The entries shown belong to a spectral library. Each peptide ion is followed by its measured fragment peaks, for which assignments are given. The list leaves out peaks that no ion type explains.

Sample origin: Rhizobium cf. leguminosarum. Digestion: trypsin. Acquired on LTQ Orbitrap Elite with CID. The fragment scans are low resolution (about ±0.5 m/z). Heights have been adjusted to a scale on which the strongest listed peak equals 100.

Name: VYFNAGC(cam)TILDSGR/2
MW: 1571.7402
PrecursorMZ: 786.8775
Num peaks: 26
262.91 10 b2
318.97 20 y3
434.02 31 y4
496.08 10 a4
547.12 35 y5
578.09 13 b5-NH3
595.10 26 b5
655.62 64 y12++
660.24 12 y6
737.19 15 y13++
761.28 28 y7
777.72 18 parent-H2O++
913.31 9 b8
921.34 23 y8
978.34 100 y9
979.33 29 y9 M+1
1009.31 14 b9-NH3
1026.34 15 b9
1049.36 42 y10
1050.41 16 y10 M+1
1139.42 14 b10
1163.35 41 y11
1164.41 16 y11 M+1
1254.37 11 b11
1310.46 22 y12
1311.55 16 y12 M+1
Assignment confidence: 99%

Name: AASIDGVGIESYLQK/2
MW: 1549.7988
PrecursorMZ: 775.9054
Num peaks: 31
325.00 7 b4-H2O
388.09 5 y3
440.04 13 b5-H2O
458.05 7 b5
496.98 4 b6-H2O
551.17 15 y4
586.21 4 a7
596.16 21 b7-H2O
614.17 9 b7
638.26 20 y5
639.22 6 y5 M+1
653.10 7 b8-H2O
661.45 6 y12++
695.75 7 y13-H2O++
705.21 13 y13++
740.21 5 y14++
749.19 5 y6-H2O
880.38 14 y7
881.34 6 y7 M+1
913.45 5 b10
937.35 100 y8
938.36 40 y8 M+1
1036.53 7 y9
1037.46 5 y9 M+1
1093.40 26 y10
1094.47 11 y10 M+1
1145.44 5 b12-H2O
1208.46 28 y11
1209.47 14 y11 M+1
1404.63 7 b14
1405.50 5 b14 M+1
Assignment confidence: 99%

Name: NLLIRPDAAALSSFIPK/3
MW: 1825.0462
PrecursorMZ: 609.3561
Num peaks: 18
243.99 17 y2
341.03 15 b3
482.66 11 b9++
496.12 9 y14+++
518.23 26 b10++
575.13 30 b11++
591.26 14 y5
678.29 27 y6
679.26 12 y6 M+1
726.63 11 b14-H2O++
735.60 24 b14++
743.82 51 y14++
774.45 15 y7-NH3
792.42 65 b15++
800.45 100 y15++
831.51 11 b16-H2O++
840.44 27 b16++
862.39 7 y8
Assignment confidence: 99%